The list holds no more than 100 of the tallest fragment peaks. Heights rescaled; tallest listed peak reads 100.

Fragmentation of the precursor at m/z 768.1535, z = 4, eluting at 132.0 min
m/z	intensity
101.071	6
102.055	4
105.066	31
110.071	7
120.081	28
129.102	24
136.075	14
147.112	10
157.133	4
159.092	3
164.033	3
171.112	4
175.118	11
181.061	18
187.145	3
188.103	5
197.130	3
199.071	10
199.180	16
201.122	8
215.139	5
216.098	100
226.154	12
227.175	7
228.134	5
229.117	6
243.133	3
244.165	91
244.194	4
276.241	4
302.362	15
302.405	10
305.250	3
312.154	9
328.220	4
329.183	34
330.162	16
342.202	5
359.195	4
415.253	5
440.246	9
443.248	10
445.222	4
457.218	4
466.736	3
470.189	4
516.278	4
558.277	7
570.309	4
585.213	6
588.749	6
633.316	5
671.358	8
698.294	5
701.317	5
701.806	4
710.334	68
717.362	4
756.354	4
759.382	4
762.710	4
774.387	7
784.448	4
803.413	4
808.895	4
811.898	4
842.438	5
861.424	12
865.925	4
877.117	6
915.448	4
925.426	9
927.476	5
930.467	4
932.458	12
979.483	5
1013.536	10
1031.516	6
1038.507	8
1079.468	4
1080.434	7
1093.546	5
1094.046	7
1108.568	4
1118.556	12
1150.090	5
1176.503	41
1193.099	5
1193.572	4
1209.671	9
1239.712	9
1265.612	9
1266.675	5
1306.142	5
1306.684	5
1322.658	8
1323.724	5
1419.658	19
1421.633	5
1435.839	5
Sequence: SQLITDIIDIVKDPVPPSEYKTEEDPK (prob. 90%)
Modifications: none; Formula: C137H221N31O48; Error: +1.4 ppm; Explained intensity: 47%; Backbone bonds with an ion: 9 of 26; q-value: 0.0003; Source protein: Membrane-associated phosphatidylinositol transfer protein 2 (Pitpnm2, Q6ZPQ6); Organism: Mus musculus; Measured neutral mass: 3068.585 Da; Order taken from the database: S1-Q2, I4-I7, D9-I10, V11-V15, P16-E24
Identified fragments:
- 147.11: y(1)
- 244.17: y(2)
- 359.20: y(3)
- 1419.66: y(12)
- 710.33: y(12)²⁺
- 979.48: y(17)²⁺
- 1093.55: y(19)²⁺
- 1150.09: y(20)²⁺
- 216.10: b(2)
- 329.18: b(3)
- 129.10: y(1)-H2O
- 226.15: y(2)-H2O
- 1306.14: y(23)-NH3²⁺
- 199.07: b(2)-NH3
- 312.15: b(3)-NH3
- 188.10: a(2)
- 328.22: LIT internal
- 330.16: ITD internal
- 342.20: DII internal
- 440.25: VKDP internal
- 443.25: LITD internal
- 101.07: imm(Q)
- 102.06: imm(E)
- 136.08: imm(Y)
- 1094.05: y(19)²⁺ 13C

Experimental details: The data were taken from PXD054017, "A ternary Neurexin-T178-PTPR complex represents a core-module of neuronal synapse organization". Species in the dataset: Mus musculus and Rattus norvegicus. Sample details: material: brain membrane fraction; treatment: none (input membranes); method: Q Exactive HF-X, HCD top25. Digestion enzyme: trypsin. The method of fragmentation was HCD.